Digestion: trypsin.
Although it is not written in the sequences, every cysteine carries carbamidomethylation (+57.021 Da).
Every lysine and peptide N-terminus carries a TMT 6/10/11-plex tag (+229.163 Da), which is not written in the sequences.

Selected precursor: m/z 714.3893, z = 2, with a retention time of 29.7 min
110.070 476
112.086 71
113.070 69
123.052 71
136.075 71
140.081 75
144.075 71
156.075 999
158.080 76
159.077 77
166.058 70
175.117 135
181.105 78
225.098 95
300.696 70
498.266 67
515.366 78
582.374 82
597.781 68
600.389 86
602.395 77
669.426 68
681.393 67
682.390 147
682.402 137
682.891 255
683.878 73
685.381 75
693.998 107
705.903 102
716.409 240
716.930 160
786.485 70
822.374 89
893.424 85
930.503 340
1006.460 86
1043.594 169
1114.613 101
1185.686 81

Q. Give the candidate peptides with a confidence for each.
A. VTIGSQDLAASH, probability 99%

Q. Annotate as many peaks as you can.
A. y1 (156.075); y5 (498.266); b4 (600.389); b7 (930.503); b8 (1043.594); b9 (1114.613); b10 (1185.686); y2-H2O (225.098); b4-H2O (582.374); b5-H2O (669.426); a3 (515.366); int AS (159.077); H immonium (110.070)

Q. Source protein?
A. RNA helicase (HaLaN_13879, A0A699ZEE3, Haematococcus lacustris), residues 147 to 158.